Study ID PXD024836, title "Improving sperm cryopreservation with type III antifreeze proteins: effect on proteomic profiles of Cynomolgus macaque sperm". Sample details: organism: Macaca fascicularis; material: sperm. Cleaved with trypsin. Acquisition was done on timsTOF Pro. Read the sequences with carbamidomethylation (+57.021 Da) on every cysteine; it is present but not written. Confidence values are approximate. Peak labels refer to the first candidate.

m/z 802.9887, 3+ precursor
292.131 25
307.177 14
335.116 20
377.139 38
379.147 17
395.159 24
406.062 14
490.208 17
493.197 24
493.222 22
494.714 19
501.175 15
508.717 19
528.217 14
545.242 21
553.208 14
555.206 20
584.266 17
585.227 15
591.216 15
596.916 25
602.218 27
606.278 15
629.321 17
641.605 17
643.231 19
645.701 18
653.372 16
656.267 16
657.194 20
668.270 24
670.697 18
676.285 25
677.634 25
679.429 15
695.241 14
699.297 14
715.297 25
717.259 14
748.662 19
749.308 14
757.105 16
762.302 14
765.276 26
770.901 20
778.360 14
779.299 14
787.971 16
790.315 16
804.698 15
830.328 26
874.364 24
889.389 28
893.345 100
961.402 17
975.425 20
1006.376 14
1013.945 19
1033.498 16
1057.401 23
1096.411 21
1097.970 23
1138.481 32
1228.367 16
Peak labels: y2 +LC at 292.131; y4 +CT at 553.208; y7 +PNE at 893.345; b3 +DFN at 377.139; b7 at 790.315
ID: DFNPVCGTDMITYPNECTLC
How sure: 0.90
Runners-up: none close
Mods: only the fixed ones; Formula: C100H151N25O36S4; Theoretical neutral mass: 2405.9636 Da; Precursor mass error: -8.0 ppm; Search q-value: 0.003; Observed mass: 2405.944 Da; Order taken from the database: D1-N3, P4-G7, T8-Y13, P14-E16, C17-T18, L19-C20